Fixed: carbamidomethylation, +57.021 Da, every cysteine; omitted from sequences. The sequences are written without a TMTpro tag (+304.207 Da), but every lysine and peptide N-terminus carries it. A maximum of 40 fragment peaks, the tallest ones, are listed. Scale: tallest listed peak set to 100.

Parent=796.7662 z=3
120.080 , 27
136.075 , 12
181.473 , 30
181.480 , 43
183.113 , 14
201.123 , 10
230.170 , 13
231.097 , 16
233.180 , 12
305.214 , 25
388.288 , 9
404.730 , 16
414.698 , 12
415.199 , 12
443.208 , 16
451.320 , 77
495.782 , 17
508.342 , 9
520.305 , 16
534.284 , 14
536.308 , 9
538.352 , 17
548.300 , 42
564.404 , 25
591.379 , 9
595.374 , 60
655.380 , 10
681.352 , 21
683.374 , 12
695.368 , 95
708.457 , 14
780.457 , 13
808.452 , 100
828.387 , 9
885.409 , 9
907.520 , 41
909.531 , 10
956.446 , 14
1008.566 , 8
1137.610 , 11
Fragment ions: 120.080: imm F, 183.113: internal VT-H2O, 201.123: internal VT, 231.097: internal TE, 305.214: whole tag, 451.320: y(1)+, 520.305: a(3)+, 538.352: y(2)+, 548.300: b(3)+, 595.374: y(3)+, 695.368: b(4)+, 708.457: y(4)+, 780.457: a(5)+, 808.452: b(5)+, 907.520: b(6)+, 909.531: y(7)+, 1008.566: b(7)+, 1137.610: b(8)+
Potential peptides:
- GADFLVTEVENGGSLGSK, 0.99
Chemical formula: C92[13C]14H172N22[15N]4O35; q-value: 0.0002

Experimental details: Species in the dataset: Homo sapiens and Mus musculus. Sample details: run type: fraction series; material: hippocampus; tmt channels: wild type and Crbn knockout mice (4 each); fraction: 4. The digestion used trypsin. Instrument: Orbitrap Eclipse, HCD.